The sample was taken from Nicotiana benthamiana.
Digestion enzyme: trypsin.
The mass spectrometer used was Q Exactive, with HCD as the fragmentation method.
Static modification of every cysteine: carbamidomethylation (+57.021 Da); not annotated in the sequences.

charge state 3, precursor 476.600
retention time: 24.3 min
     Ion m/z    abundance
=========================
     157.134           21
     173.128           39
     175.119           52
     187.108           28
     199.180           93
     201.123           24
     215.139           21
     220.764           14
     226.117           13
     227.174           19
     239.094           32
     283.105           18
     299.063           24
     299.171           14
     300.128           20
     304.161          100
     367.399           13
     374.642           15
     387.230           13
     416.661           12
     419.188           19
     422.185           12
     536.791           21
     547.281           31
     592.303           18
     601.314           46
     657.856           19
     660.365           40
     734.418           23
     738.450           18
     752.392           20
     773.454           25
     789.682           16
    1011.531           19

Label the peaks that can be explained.
- y1 +R, 175.12
- y2 +E, 304.16
- y3 +D, 419.19
- y4 +K, 547.28
- y5 +L, 660.37
- y6 +L, 773.45
- y6^2+, 387.23
- y9^2+ +NGQ, 536.79
- y10^2+ +E, 601.31
- y11^2+ +L, 657.86
- b2 +LL, 227.17
- y10-H2O^2+, 592.30
- a2, 199.18
- int(GQL), 299.17
- int(NGQ), 300.13

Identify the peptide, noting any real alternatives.
LLENGQLLKDER, 0.99

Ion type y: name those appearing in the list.
y1, y2, y3, y4, y5, y6, y9, y10 and y11.

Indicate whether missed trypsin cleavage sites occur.
1, C-terminal to K9.

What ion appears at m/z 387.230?
The identity of the m/z 387.230 peak is y6^2+: the last 6 residues (LLKDER), charge 2+.